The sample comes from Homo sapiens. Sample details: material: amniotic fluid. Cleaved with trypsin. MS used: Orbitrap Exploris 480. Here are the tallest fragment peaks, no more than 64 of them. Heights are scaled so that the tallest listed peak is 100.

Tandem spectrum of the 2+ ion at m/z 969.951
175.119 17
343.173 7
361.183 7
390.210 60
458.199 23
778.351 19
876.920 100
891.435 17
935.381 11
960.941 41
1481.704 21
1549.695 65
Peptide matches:
* ADRDQYE[Carbamidomethyl]LLC[Carbamidomethyl]LDNTR [70%]
Observed mass: 1937.887 Da
Peak assignments: 175.119 [y1], 390.210 [y3], 778.351 [y6], 891.435 [y7], 1481.704 [y11], 876.920 [y13(2+)], 343.173 [b3], 458.199 [b4], 935.381 [b7], 1549.695 [b12], 960.941 [prec-H2O(2+)]